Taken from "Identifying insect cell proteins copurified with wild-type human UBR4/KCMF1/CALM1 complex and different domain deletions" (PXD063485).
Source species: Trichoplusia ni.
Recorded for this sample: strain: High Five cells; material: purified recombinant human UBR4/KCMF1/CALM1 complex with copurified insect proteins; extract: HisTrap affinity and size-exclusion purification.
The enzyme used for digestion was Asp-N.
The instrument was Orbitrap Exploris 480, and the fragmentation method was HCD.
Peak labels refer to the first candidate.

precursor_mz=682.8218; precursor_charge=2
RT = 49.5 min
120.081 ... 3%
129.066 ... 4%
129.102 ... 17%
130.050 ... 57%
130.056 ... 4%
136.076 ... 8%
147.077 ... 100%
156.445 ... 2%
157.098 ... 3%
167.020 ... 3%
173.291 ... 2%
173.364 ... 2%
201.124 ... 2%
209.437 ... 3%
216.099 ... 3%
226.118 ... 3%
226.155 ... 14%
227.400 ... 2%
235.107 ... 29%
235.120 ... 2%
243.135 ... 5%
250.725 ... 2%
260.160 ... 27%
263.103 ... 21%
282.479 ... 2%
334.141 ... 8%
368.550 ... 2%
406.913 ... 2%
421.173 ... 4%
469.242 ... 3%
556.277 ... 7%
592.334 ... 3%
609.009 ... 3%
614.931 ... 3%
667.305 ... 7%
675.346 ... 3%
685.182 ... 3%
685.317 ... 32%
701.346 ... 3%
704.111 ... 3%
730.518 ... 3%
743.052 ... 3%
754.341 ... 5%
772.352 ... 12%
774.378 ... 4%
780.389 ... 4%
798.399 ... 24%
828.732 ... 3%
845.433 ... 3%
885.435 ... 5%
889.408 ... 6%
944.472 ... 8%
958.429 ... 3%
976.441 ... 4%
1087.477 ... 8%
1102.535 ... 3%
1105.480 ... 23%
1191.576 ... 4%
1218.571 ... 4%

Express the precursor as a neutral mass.
(m/z − 1.00728) × 2 = 1363.629 Da.

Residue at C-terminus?
Q = glutamine.

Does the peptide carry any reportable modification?
No, nothing to report.

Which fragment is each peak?
  147.077 y1
  260.160 y2
  944.472 y9
  1102.535 y11
  263.103 b2
  334.141 b3
  421.173 b4
  774.378 b8
  889.408 b9
  976.441 b10
  1105.480 b11
  1218.571 b12
  129.066 y1-18
  130.050 y1-17
  243.135 y2-17
  958.429 b10-18
  1087.477 b11-18
  235.107 a2
  226.155 int PK
  469.242 int PKGAD
  556.277 int PKGADS
  120.081 immonium F

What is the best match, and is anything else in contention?
- DFASPKGADSELQ	confident, 99%

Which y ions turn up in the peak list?
y1, y2, y9 and y11.

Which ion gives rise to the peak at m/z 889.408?
Assignment for m/z 889.408: b9, i.e. the first 9 residues (DFASPKGAD), charge 1+.